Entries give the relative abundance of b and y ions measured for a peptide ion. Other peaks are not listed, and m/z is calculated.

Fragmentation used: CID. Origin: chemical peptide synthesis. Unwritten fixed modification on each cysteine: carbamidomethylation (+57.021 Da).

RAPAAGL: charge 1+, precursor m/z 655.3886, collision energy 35
228.146 45 b2
260.160 14 y3
325.198 6 b3
331.198 5 y4
396.235 68 b4
428.250 92 y5
467.272 37 b5
499.287 86 y6
524.294 100 b6

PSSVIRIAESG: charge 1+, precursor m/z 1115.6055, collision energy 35
371.193 2 b4
484.277 6 b5
632.336 5 y6
640.378 23 b6
745.420 4 y7
753.462 5 b7
824.499 13 b8
844.489 5 y8
931.521 11 y9
953.541 100 b9
1018.553 5 y10
1040.573 11 b10

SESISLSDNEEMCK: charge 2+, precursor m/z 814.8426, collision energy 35
304.114 4 b3
307.143 7 y2
417.198 4 b4
438.184 11 y3
463.173 2 y7++
504.230 5 b5
563.231 5 y9++
567.227 12 y4
606.747 5 y10++
617.314 7 b6
663.289 8 y11++
696.269 5 y5
704.346 3 b7
706.805 16 y12++
771.327 4 y13++
925.339 26 y7
933.416 2 b9
1012.371 100 y8
1062.459 5 b10
1125.455 28 y9
1191.501 8 b11
1212.487 66 y10
1322.542 5 b12
1325.571 5 y11
1412.603 4 y12
1482.572 5 b13

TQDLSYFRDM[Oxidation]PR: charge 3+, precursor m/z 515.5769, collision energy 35
230.114 15 b2
345.140 7 b3
419.207 4 y3
458.225 3 b4
500.737 7 y7++
506.248 16 b8++
544.253 18 y8++
545.257 2 b5
563.762 2 b9++
600.795 22 y9++
658.309 100 y10++
722.338 8 y11++

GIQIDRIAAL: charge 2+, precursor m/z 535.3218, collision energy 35
171.113 3 b2
203.139 21 y2
274.176 6 y3
299.171 13 b3
387.260 4 y4
398.737 1 b7++
412.255 8 b4
434.256 16 b8++
450.269 32 y8++
469.775 100 b9++
506.811 44 y9++
527.282 20 b5
543.361 4 y5
658.388 11 y6
683.383 9 b6
771.472 18 y7
796.468 19 b7
867.505 66 b8
899.531 6 y8
938.542 21 b9

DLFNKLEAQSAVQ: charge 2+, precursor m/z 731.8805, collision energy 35
229.118 5 b2
246.145 7 y2
317.182 2 y3
376.187 3 b3
404.214 15 y4
487.269 3 y9++
490.230 4 b4
530.277 3 b9++
532.273 11 y5
544.291 3 y10++
573.793 7 b10++
603.310 29 y6
609.312 68 b11++
618.325 28 b5
658.846 100 b12++
674.367 8 y12++
845.436 6 y8
860.451 57 b7
931.488 26 b8
973.531 1 y9
1059.547 67 b9
1087.574 4 y10
1146.579 9 b10
1217.616 33 b11
1316.684 30 b12

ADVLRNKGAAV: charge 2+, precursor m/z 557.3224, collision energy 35
187.071 3 b2
189.123 3 y2
286.140 9 b3
317.182 2 y4
399.224 7 b4
414.756 10 y8++
427.746 7 b8++
445.277 5 y5
463.264 18 b9++
464.290 100 y9++
498.783 28 b10++
521.804 8 y10++
669.368 5 b6
715.421 5 y7
797.463 17 b7
828.505 4 y8
854.484 4 b8
925.521 7 b9
927.573 2 y9
996.559 1 b10

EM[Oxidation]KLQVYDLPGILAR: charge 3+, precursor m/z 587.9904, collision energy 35
175.119 3 y1
203.094 1 b3++
246.156 7 y2
277.085 3 b2
313.703 59 y6++
359.240 9 y3
370.245 11 y7++
373.199 4 b6++
405.180 3 b3
427.758 3 y8++
454.731 6 b7++
472.324 10 y4
509.290 7 y9++
512.244 18 b8++
518.264 4 b4
529.346 24 y5
558.824 17 y10++
568.786 69 b9++
617.313 8 b10++
622.854 5 y11++
626.398 100 y6
645.824 6 b11++
646.323 5 b5
679.396 5 y12++
702.366 6 b12++
739.482 9 y7
743.443 10 y13++
745.391 21 b6
758.908 5 b13++
794.426 9 b14++
816.961 10 y14++
854.509 11 y8
1017.573 2 y9
1023.482 2 b8
1136.566 5 b9

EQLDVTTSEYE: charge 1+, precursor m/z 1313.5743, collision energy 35
486.219 2 b4
527.198 2 y4
585.288 7 b5
628.246 6 y5
686.336 11 b6
729.294 39 y6
787.383 15 b7
828.362 8 y7
874.415 19 b8
943.389 6 y8
1003.458 77 b9
1056.473 12 y9
1166.521 100 b10

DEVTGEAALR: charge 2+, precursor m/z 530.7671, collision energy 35
175.119 5 y1
245.077 50 b2
288.203 14 y2
344.145 37 b3
359.240 12 y3
408.732 10 y8++
430.277 16 y4
445.193 31 b4
473.254 3 y9++
502.214 5 b5
559.320 8 y5
616.341 51 y6
631.257 10 b6
702.294 9 b7
717.389 100 y7
773.331 10 b8
816.457 45 y8
886.415 8 b9

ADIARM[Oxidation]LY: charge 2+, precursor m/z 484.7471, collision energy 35
182.081 44 y1
187.071 6 b2
295.165 9 y2
300.155 12 b3
337.668 5 b6++
371.193 10 b4
391.715 56 y6++
394.210 44 b7++
442.201 5 y3
449.229 3 y7++
527.294 6 b5
598.302 20 y4
669.339 42 y5
674.329 17 b6
782.423 15 y6
787.413 100 b7